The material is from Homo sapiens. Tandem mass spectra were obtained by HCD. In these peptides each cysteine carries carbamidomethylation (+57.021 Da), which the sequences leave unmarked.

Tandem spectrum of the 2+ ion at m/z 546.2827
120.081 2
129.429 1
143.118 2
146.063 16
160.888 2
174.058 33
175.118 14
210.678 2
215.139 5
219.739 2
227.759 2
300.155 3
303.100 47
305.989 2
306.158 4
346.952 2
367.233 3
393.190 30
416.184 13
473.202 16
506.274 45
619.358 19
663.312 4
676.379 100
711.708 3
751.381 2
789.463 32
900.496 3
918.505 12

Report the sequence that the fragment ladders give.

The precursor m/z of 546.2827 at charge 2+ translates to a neutral mass of 1090.551 Da.

y ions: C-terminus first, starting mass water plus a proton (19.018):
y1 175.118: +156.100 = R
y2 306.158: +131.040 = M
y3 393.190: +87.032 = S
y4 506.274: +113.084 = L/I
y5 619.358: +113.084 = L/I
y6 676.379: +57.021 = G
y7 789.463: +113.084 = L/I
y8 918.505: +129.042 = E
MH+ exceeds the last y ion by 173.05, corresponding to M with the terminal +42.01

From a start of one proton (1.007), the b ions read from the N-terminal end:
b1 174.058: +173.051 = M with the terminal +42.01
b2 303.100: +129.042 = E
b3 416.184: +113.084 = L/I
b4 473.202: +57.018 = G

[Acetyl]-MELGLLSMR matches; calculated mass 1090.551 Da. Note that the steps do not separate L from I.

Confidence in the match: 99%
Marked peaks:
| m/z | ion |
|---|---|
| 676.379 | y6 |
| 303.100 | b2 |
| 506.274 | y4 |
| 174.058 | b1 |
| 789.463 | y7 |
| 393.190 | y3 |
| 619.358 | y5 |
| 146.063 | a1 |
| 473.202 | b4 |
| 175.118 | y1 |
| 416.184 | b3 |
| 918.505 | y8 |
| 306.158 | y2 |
| 900.496 | y8-H2O |
| 300.155 | internal ELG |